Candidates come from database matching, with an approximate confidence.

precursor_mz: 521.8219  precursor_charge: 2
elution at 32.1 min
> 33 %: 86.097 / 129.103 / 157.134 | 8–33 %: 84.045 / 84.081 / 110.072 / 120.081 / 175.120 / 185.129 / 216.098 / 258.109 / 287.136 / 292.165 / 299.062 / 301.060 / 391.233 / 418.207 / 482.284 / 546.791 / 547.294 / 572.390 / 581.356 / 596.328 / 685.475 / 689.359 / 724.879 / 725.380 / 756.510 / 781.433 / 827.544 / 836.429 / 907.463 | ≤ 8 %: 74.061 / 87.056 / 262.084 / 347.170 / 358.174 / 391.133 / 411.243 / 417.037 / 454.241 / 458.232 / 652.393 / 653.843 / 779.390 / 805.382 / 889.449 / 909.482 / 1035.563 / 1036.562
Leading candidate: SQAALGVLRK (good)
Modified residues: none
Elemental formula: C45H83N15O13
Monoisotopic mass: 1041.6295 Da
Mass error: -0.2 ppm
Matched intensity: 45%
Bonds covered: 4 of 9
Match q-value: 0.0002
Matched peaks: 84.05 is imm Q-NH3, 84.08 is imm K-NH3, 86.10 is imm L/I, 129.10 is y1-H2O, 216.10 is b2, 287.14 is b3, 358.17 is b4, 572.39 is y5, 685.48 is y6, 756.51 is y7, 827.54 is y8

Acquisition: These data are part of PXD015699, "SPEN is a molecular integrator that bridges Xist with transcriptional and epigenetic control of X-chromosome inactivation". Sample source (organism): Mus musculus. Sample conditions: material: nuclear extract; extract: GFP-trap immunoprecipitate. Proteins were proteolysed with trypsin. Instrument and fragmentation method: Q Exactive HF-X, HCD.